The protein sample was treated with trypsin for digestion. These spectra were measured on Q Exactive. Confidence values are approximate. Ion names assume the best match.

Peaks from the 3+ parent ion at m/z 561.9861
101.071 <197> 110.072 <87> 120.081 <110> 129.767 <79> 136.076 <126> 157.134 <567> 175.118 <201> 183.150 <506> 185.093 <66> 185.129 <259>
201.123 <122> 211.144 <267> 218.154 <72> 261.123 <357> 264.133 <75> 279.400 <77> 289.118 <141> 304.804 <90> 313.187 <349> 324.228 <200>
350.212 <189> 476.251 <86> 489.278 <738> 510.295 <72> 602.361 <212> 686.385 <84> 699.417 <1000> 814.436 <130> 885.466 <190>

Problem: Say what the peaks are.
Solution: 175.118 = y1+ +R | 489.278 = y4+ +SNL | 602.361 = y5+ +L | 699.417 = y6+ +P | 350.212 = y6++ | 814.436 = y7+ +D | 885.466 = y8+ +A | 185.129 = b2+ +AL | 313.187 = b3+ +Q | 476.251 = b4+ +Y | 686.385 = b6+ +PI | 157.134 = a2+ | 183.150 = internal PI-CO | 201.123 = internal LS | 211.144 = internal PI | 261.123 = internal YP | 324.228 = internal PIL | 510.295 = internal PILAD | 101.071 = Q immonium | 136.076 = Y immonium

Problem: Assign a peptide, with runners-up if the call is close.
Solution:
1. ALQYPILADPLSNLR, confident

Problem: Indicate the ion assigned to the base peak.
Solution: m/z 699.417 is assigned as y6+, that is, the last 6 residues (PLSNLR), charge 1+.

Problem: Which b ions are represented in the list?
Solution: b2, b3, b4 and b6.

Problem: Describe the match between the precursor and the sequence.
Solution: The theoretical value, m/z 561.9858, yields a relative error of +0.5 ppm.